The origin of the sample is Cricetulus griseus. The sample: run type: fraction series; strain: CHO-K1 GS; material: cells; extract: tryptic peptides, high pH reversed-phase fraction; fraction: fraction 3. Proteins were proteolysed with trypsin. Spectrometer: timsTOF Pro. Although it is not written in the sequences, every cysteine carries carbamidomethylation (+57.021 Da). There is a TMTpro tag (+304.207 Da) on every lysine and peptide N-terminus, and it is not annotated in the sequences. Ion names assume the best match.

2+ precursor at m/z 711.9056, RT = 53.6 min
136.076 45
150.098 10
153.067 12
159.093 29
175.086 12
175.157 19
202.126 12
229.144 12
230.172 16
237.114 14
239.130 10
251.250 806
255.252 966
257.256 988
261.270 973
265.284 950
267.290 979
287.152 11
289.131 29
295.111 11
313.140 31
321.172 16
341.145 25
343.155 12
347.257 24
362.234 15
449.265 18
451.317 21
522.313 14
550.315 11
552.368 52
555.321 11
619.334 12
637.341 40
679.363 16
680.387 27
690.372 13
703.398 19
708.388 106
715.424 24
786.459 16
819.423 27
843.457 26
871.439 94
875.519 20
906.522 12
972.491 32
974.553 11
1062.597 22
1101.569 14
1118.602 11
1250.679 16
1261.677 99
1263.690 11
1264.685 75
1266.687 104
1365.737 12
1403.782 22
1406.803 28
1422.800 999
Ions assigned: 451.32 y1 +K, 552.37 y2 +T, 715.42 y3 +Y, 786.46 y4 +A, 974.55 y6 +TS, 362.23 b1 +G, 449.27 b2 +S, 550.32 b3 +T, 637.34 b4 +S, 708.39 b5 +A, 871.44 b6 +Y, 972.49 b7 +T, 619.33 b4-H2O, 690.37 b5-H2O, 522.31 a3, 680.39 a5, 703.40 parent-NH3++, 1422.80 parent, 136.08 immonium Y
Sequence: GSTSAYTK
Estimated confidence: fairly high
PTMs: only the fixed ones
Formula: C50[13C]14H105N11[15N]4O20
Monoisotopic mass: 1421.8011 Da
Mass error: -3.2 ppm
Explained intensity: 19%
Cleavages seen: 7 of 7
Measured neutral mass: 1421.797 Da
Residues whose order the peaks leave open: none